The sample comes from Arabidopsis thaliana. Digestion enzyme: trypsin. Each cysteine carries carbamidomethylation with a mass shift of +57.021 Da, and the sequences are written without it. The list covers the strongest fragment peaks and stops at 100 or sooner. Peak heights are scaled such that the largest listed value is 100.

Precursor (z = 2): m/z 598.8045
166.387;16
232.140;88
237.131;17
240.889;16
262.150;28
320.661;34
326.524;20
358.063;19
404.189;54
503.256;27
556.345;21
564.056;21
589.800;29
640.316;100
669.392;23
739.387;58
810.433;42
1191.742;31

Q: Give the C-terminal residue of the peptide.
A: R (arginine).

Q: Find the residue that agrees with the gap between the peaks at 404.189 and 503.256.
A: Taking the difference yields 99.067, in agreement with valine (V), residue mass 99.068.

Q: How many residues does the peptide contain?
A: It has 12 residues.

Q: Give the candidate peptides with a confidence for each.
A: EGSLAVHVGDGR (99%)

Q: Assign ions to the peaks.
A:
232.140 → y2
320.661 → y6^2
404.189 → y4
503.256 → y5
589.800 → precursor-18^2
640.316 → y6
739.387 → y7

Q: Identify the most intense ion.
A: The ion observed at m/z 640.316 is y6. It represents the last 6 residues (HVGDGR), charge 1+.

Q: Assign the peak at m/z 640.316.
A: At m/z 640.316 the ion is y6, which denotes the last 6 residues (HVGDGR), charge 1+.

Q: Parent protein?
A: Protein-L-isoaspartate O-methyltransferase 1 (PIMT1, Q42539), residues 139 to 150; the same sequence is also encoded elsewhere (other genes: 4).

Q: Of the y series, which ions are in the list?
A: y2, y4, y5, y6 and y7.